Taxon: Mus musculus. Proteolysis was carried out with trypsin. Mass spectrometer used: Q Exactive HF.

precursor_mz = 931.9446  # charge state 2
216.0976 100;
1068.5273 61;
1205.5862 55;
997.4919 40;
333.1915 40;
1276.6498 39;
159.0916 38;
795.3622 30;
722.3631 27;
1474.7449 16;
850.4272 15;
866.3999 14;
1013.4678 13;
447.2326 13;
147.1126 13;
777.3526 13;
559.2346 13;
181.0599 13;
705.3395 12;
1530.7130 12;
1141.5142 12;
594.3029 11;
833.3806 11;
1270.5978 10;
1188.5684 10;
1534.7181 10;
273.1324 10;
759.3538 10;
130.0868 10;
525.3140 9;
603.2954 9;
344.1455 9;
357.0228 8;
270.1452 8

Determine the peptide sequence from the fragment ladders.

Since the precursor at m/z 931.9446 has charge 2+, its neutral mass is 1861.875 Da.

y series (read from the C-terminus; start 19.018, water plus a proton):
y1 147.1126: +128.0948 = K
y2 333.1915: +186.0789 = W
y3 447.2326: +114.0411 = N
y4 594.3029: +147.0703 = F
y5 722.3631: +128.0602 = Q
y6 850.4272: +128.0641 = Q
y7 997.4919: +147.0647 = F
y8 1068.5273: +71.0354 = A
y9 1205.5862: +137.0589 = H
y(n) 1534.7181: +329.1319 = unidentified residues
Remaining mass between the last y ion and MH+: 328.16 = unidentified residues

b series read N-terminus first; origin at a proton (1.007):
b2 216.0976: +215.0903 = possibly N + T, or Q + S (order not shown)
b(n) 559.2346: +343.1370 = unidentified residues
b(n) 795.3622: +236.1276 = possibly H + V (order not shown)
b(n) 866.3999: +71.0377 = A
b(n) 1013.4678: +147.0679 = F
b(n) 1141.5142: +128.0464 = Q

From b 216.0976, y 1534.7181 and the neutral mass: 113.07 = L/I
From b 559.2346, y 1534.7181 and the neutral mass: 230.06 = tentatively D + D
From b 559.2346, y 1205.5862 and the neutral mass: 99.07 = V

What the steps support is {215.0903}L{230.06}VHAFQQFNWK; they leave the rest open. L is written for L/I.

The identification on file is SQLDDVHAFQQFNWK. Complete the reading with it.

- SQ: calculated 215.091, observed 215.0903
- DD: calculated 230.054, observed 230.06
Calculated mass 1861.875 Da; observed 1861.875 Da.

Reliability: 99%
Fragment ions:
216.0976	b2
1068.5273	y8
1205.5862	y9
997.4919	y7
333.1915	y2
159.0916	W immonium
795.3622	b7
722.3631	y5
850.4272	y6
866.3999	b8
1013.4678	b9
447.2326	y3
147.1126	y1
777.3526	b7-H2O
559.2346	b5
705.3395	y5-NH3
1141.5142	b10
594.3029	y4
1188.5684	y9-NH3
1534.7181	y12
130.0868	y1-NH3
603.2954	y9^2
344.1455	LDD internal